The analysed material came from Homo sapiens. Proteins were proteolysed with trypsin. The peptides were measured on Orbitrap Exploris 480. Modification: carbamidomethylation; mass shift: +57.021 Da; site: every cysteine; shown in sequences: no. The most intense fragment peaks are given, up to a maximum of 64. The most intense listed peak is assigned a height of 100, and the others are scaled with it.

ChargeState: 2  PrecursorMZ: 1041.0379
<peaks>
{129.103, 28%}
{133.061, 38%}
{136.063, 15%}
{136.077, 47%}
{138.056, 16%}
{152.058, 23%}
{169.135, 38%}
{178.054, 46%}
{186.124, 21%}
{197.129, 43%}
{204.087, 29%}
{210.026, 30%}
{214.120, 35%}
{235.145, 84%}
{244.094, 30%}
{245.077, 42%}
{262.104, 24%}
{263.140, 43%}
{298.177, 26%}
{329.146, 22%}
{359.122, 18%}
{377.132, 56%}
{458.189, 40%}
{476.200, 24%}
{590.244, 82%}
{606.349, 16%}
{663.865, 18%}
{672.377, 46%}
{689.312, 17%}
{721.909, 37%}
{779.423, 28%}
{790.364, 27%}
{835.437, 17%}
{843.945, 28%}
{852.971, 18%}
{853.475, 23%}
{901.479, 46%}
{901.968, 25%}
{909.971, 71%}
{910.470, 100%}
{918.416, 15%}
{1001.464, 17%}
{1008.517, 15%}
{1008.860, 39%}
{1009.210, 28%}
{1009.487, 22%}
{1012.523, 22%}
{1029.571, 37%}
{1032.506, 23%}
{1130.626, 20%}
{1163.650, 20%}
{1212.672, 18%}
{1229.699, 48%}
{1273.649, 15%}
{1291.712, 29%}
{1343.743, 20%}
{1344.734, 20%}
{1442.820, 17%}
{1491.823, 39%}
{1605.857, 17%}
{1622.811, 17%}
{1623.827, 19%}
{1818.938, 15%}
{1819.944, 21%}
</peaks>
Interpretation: YVPVTTFKNLQTVNVDEN [99%]
Modifications: none; Elemental formula: C93H145N23O31; Share of listed intensity explained: 63%; Backbone bonds with an ion: 11 of 17; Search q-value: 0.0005; Protein match: Large ribosomal subunit protein eL31 (RPL31, P62899); Residues: 108-125; Taxon: Homo sapiens; Observed mass: 2080.061 Da; Specificity: one end was not made by the enzyme; Order not fixed by the main ion series: Y1-V2, P3-V4, T5-F7, K8-L10
Explained peaks: 133.061 y1; 136.077 imm(Y); 169.135 internal VP-CO; 186.124 internal VN-CO; 197.129 internal VP; 214.120 internal VN; 235.145 a2; 244.094 y2-H2O; 245.077 y2-NH3; 262.104 y2; 263.140 b2; 298.177 internal PVT; 329.146 internal NVD; 359.122 y3-H2O; 377.132 y3; 458.189 y4-H2O; 476.200 y4; 590.244 y5; 689.312 y6; 790.364 y7; 852.971 b15++; 853.475 b15++ isotope; 901.479 b16-H2O++; 901.968 b16-NH3++; 909.971 y16++; 910.470 y16++ isotope; 918.416 y8; 1163.650 b10; 1273.649 y11; 1291.712 b11; 1491.823 b13; 1605.857 b14; 1622.811 y14; 1623.827 y14 isotope; 1818.938 y16; 1819.944 b16